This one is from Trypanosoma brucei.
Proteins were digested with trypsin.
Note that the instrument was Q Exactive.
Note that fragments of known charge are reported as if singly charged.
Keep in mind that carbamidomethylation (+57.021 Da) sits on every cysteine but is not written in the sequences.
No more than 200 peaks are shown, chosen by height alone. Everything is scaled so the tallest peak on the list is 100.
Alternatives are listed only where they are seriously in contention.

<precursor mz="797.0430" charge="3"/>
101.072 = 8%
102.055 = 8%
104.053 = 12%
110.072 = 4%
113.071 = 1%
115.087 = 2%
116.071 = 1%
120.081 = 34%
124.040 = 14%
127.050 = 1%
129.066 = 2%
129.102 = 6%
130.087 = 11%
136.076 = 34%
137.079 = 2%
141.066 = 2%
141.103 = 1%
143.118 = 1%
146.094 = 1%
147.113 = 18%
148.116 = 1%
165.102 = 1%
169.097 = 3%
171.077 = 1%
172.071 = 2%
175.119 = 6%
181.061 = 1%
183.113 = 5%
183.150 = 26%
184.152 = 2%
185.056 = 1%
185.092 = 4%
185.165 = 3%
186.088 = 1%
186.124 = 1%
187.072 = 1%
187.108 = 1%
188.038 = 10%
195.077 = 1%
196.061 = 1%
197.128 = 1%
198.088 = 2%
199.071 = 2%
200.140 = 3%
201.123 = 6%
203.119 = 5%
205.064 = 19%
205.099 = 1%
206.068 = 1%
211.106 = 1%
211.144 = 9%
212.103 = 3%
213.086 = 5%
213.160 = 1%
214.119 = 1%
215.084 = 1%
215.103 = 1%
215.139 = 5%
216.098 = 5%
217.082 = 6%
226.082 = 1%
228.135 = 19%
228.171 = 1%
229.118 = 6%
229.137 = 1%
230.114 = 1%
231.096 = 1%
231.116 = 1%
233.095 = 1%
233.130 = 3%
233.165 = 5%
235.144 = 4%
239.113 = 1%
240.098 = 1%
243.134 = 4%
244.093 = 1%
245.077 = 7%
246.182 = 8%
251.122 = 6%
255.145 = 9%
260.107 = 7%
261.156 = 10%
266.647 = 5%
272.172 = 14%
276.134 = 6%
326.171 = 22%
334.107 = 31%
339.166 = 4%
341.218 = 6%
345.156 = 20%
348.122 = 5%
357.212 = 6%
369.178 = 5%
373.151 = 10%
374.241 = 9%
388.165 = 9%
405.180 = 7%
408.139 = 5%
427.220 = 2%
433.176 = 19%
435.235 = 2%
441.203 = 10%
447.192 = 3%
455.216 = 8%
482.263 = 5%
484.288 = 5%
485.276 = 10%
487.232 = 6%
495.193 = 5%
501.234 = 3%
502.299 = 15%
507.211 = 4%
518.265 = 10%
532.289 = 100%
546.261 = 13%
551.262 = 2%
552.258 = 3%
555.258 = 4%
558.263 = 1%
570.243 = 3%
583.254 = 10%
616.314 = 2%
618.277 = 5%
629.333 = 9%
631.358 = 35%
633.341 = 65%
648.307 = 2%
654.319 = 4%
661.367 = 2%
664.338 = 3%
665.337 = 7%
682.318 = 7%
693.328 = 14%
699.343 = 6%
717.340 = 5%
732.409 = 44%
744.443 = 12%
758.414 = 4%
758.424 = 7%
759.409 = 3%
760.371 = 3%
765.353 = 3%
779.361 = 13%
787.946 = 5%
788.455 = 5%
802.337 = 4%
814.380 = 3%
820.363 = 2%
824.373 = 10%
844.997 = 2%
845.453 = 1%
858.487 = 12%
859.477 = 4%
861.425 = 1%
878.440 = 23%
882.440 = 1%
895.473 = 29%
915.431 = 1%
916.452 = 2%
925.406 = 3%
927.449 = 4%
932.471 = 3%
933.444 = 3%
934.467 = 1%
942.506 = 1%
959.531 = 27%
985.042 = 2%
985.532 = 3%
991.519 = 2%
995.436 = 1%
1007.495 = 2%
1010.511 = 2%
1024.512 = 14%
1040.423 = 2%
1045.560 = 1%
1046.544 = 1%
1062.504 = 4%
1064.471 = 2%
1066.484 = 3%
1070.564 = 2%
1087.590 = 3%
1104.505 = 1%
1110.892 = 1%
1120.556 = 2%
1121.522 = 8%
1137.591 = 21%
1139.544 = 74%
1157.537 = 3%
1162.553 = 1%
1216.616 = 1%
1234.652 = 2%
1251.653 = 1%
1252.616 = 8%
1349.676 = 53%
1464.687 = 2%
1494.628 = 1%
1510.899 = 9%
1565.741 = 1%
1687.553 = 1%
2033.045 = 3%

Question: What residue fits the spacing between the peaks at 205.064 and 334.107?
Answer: Spacing 129.043 -> glutamate (E), residue mass 129.043.

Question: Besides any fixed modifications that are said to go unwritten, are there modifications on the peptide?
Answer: Yes. What should be reported: oxidation on M2.

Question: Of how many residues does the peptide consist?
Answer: The peptide is 20 residues long.

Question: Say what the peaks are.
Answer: 1139.544 (y9+), 633.341 (y5+), 1349.676 (y11+), 732.409 (y6+), 120.081 (imm(F)), 136.076 (imm(Y)), 334.107 (b3+), 895.473 (y7+), 183.150 (PI-CO internal), 878.440 (y7-NH3+), 326.171 (DPI internal), 228.135 (QV internal), 433.176 (b4+), 205.064 (b2+), 147.113 (y1+), 502.299 (y4+), 1024.512 (y8+), 693.328 (b6+), 546.261 (b5+), 104.053 (imm(M)), 130.087 (y1-NH3+), 485.276 (y4-NH3+), 518.265 (a5+), 824.373 (b7+), 211.144 (PI internal), 388.165 (MQQ internal), 374.241 (y3+), 629.333 (b6-CH4SO+), 455.216 (PIDE internal), 102.055 (imm(E)), 1252.616 (y10+), 1121.522 (y9-H2O+), 246.182 (y2+), 101.072 (imm(Q)), 245.077 (DE internal), 260.107 (MQ internal), 405.180 (a4+), 665.337 (a6+), 229.118 (EV internal), 487.232 (VMQQ internal), 129.102 (y1-H2O+), 217.082 (TD internal), 357.212 (y3-NH3+), 201.123 (EV-CO internal), 482.263 (b5-CH4SO+), 369.178 (b4-CH4SO+), 348.122 (MTD internal), 618.277 (PIDEY internal), 484.288 (y4-H2O+), 408.139 (DEY internal), 213.086 (DP internal), 495.193 (FMTD internal), 507.211 (DEYV internal), 185.092 (DP-CO internal), 185.165 (VL-CO internal), 1157.537 (y19-H2O++), 760.371 (b7-CH4SO+), 200.140 (QV-CO internal), 1007.495 (y8-NH3+), 427.220 (TDPI internal), 199.071 (TD-H2O internal), 184.152 (PI-CO internal isotope), 141.066 (b2-CH4SO+), 616.314 (y5-NH3+), 137.079 (imm(Y) isotope), 861.425 (b8-CH4SO+), 213.160 (VL internal), 211.106 (EV-H2O internal), 215.084 (MT-H2O internal), 1565.741 (y13+), 205.099 (MT-CO internal), 231.116 (VM internal), 229.137 (QV internal isotope), 228.171 (y2-H2O+), 148.116 (y1+ isotope), 233.095 (MT internal), 206.068 (b2+ isotope)

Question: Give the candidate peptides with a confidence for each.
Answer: GM(+15.99)EVLFMTDPIDEYVMQQVK (almost certain)

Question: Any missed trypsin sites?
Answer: No missed sites.

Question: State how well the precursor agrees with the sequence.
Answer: Since the calculated m/z is 797.0423, the error works out to +0.8 ppm.